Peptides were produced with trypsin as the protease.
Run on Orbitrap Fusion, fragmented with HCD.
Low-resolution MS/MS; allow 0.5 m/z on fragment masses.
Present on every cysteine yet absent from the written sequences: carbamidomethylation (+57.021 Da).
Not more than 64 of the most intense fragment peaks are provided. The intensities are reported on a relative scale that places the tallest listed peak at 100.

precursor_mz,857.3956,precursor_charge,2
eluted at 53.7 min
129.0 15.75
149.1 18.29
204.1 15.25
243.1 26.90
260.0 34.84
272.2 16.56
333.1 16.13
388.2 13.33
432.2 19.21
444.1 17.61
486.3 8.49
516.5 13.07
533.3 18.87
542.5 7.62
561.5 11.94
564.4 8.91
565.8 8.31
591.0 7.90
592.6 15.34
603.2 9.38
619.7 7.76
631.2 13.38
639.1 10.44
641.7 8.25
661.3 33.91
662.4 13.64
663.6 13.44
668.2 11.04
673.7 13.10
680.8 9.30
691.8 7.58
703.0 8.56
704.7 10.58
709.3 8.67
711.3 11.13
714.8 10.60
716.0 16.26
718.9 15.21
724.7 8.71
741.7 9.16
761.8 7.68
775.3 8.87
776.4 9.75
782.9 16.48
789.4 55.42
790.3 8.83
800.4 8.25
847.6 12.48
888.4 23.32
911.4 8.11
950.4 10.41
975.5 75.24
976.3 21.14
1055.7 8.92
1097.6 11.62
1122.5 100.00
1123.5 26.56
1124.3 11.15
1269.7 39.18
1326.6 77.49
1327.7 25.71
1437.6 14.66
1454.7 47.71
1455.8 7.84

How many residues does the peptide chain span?
14 residues in total.

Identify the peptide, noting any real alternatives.
MQQGFFSVQQTCPR
Posterior probability: 0.99
Other contenders: none

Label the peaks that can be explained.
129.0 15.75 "?"
149.1 18.29 "?"
204.1 15.25 "?"
243.1 26.90 "b2-NH3"
260.0 34.84 "b2"
272.2 16.56 "y2"
333.1 16.13 "?"
388.2 13.33 "b3"
432.2 19.21 "y3"
444.1 17.61 "?"
486.3 8.49 "?"
516.5 13.07 "?"
533.3 18.87 "y4"
542.5 7.62 "?"
561.5 11.94 "?"
564.4 8.91 "?"
565.8 8.31 "?"
591.0 7.90 "?"
592.6 15.34 "?"
603.2 9.38 "?"
619.7 7.76 "?"
631.2 13.38 "?"
639.1 10.44 "?"
641.7 8.25 "?"
661.3 33.91 "y5"
662.4 13.64 "y5+i"
663.6 13.44 "?"
668.2 11.04 "?"
673.7 13.10 "?"
680.8 9.30 "?"
691.8 7.58 "?"
703.0 8.56 "?"
704.7 10.58 "?"
709.3 8.67 "?"
711.3 11.13 "a6"
714.8 10.60 "?"
716.0 16.26 "?"
718.9 15.21 "?"
724.7 8.71 "?"
741.7 9.16 "?"
761.8 7.68 "?"
775.3 8.87 "?"
776.4 9.75 "?"
782.9 16.48 "?"
789.4 55.42 "y6"
790.3 8.83 "y6+i"
800.4 8.25 "?"
847.6 12.48 "?"
888.4 23.32 "y7"
911.4 8.11 "?"
950.4 10.41 "?"
975.5 75.24 "y8"
976.3 21.14 "y8+i"
1055.7 8.92 "?"
1097.6 11.62 "?"
1122.5 100.00 "y9"
1123.5 26.56 "y9+i"
1124.3 11.15 "?"
1269.7 39.18 "y10"
1326.6 77.49 "y11"
1327.7 25.71 "y11+i"
1437.6 14.66 "?"
1454.7 47.71 "y12"
1455.8 7.84 "y12+i"

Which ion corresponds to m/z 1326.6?
m/z 1326.6 = y11; the last 11 residues (GFFSVQQTCPR), charge 1+.

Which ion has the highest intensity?
The signal at m/z 1122.5 corresponds to y9, namely the last 9 residues (FSVQQTCPR), charge 1+.